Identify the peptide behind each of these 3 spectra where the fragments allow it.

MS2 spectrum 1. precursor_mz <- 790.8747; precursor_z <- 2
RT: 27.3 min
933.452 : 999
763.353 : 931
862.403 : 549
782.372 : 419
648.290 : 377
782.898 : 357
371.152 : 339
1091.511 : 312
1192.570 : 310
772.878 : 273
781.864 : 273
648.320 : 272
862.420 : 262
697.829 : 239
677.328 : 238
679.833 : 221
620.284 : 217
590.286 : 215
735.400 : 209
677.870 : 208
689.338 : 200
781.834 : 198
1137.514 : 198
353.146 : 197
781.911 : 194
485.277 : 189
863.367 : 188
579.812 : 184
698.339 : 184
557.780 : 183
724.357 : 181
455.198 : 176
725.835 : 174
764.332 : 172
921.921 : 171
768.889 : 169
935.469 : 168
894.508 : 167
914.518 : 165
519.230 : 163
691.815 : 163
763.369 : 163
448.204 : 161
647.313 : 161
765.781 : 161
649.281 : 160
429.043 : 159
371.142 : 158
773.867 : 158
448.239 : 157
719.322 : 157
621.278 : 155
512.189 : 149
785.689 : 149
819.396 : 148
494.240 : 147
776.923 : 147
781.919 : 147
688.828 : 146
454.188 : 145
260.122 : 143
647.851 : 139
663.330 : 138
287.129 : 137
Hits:
  GETTTKAEDAETAEK | leaning, 75%
  none of these | doubtful, 25%
Annotation:
| m/z | ion |
|---|---|
| 260.122 | a3 |
| 371.152 | b4-H2O |
| 448.239 | y4 |
| 647.313 | y12++ |
| 648.320 | y6 |
| 688.828 | y13-H2O++ |
| 689.338 | b7 |
| 697.829 | y13++ |
| 763.353 | y7 |
| 781.864 | precursor-H2O++ |
| 782.372 | precursor-H2O++ 13C |
| 1091.511 | y10 |
| 1192.570 | y11 |

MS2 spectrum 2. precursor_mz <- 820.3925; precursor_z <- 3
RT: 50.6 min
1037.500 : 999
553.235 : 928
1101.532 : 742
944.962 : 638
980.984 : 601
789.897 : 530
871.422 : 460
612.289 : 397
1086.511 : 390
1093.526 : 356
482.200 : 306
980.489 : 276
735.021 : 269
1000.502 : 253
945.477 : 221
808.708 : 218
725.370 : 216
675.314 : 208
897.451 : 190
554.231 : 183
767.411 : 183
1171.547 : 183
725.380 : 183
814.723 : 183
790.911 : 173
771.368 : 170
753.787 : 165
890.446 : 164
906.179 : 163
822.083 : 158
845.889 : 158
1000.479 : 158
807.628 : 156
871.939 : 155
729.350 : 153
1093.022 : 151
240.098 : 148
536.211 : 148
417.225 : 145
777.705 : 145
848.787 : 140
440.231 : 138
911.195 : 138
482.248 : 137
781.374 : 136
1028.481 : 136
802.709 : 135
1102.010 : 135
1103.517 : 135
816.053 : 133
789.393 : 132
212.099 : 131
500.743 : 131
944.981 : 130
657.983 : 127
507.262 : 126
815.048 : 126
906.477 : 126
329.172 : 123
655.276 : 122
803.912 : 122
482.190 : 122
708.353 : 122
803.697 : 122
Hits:
  EQQNAFYEILHSPNLNEEQR | leaning, 75%
  none of these | doubtful, 25%
Annotation:
| m/z | ion |
|---|---|
| 240.098 | b2-H2O |
| 482.200 | b4-H2O |
| 553.235 | b5-H2O |
| 554.231 | b5-NH3 |
| 612.289 | y10++ |
| 675.314 | y5 |
| 725.380 | y12++ |
| 771.368 | y6-NH3 |
| 781.374 | y13-NH3++ |
| 789.897 | y13++ |
| 814.723 | precursor-NH3+++ |
| 871.422 | y14++ |
| 944.962 | y15++ |
| 980.489 | y16++ |
| 980.984 | y16++ 13C |
| 1028.481 | y17-H2O++ |
| 1037.500 | y17++ |
| 1086.511 | y9 |
| 1093.022 | y18-NH3++ |
| 1093.526 | y18-NH3++ 13C |
| 1101.532 | y18++ |

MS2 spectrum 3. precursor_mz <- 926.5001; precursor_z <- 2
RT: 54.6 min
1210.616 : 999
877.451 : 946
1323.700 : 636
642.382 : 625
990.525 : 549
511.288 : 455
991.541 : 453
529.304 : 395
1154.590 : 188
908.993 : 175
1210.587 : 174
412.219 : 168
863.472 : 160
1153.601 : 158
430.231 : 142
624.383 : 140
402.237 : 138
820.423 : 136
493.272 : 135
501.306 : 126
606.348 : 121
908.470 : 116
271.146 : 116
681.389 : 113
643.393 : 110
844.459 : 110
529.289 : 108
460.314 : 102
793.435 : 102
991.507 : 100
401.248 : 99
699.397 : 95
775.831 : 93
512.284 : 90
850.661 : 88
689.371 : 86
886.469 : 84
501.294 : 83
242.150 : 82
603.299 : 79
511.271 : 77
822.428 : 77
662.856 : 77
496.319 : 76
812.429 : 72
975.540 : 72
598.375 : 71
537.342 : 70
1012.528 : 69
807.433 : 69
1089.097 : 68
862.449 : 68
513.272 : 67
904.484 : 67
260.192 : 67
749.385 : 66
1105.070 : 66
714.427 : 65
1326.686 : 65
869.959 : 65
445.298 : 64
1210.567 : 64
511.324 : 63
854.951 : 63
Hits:
  LQSTVIGYLGMDNTVIK | leaning, 75%
  none of these | doubtful, 25%
Annotation:
| m/z | ion |
|---|---|
| 242.150 | b2 |
| 260.192 | y2 |
| 402.237 | a4 |
| 412.219 | b4-H2O |
| 430.231 | b4 |
| 460.314 | y4 |
| 501.306 | a5 |
| 511.288 | b5-H2O |
| 529.304 | b5 |
| 624.383 | b6-H2O |
| 642.382 | b6 |
| 681.389 | b7-H2O |
| 689.371 | y6 |
| 699.397 | b7 |
| 820.423 | y7 |
| 844.459 | b8-H2O |
| 869.959 | y16++ |
| 877.451 | y8 |
| 975.540 | b9 |
| 990.525 | y9 |
| 1153.601 | y10 |
| 1210.616 | y11 |
| 1323.700 | y12 |

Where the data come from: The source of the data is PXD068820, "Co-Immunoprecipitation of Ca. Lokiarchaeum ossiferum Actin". Origin (species): Candidatus Lokiarchaeum ossiferum. The study asks which proteins interact with the archaeal actin homologue (Lokiactin) in the Asgard archaeon Candidatus Lokiarchaeum ossiferum, as part of work on actin-dependent protrusion dynamics and crawling motility. Formaldehyde-crosslinked enrichment cultures were lysed, and Lokiactin complexes were immunoprecipitated with an anti-Lokiactin antibody, with IgG beads as the negative control, in replicate pull-downs. Sample conditions: material: formaldehyde-crosslinked cell lysate; treatment: anti-Lokiactin antibody pull-down; extract: immunoprecipitation, on-bead digest. The sample was digested using trypsin. Mass spectrometer used: timsTOF HT.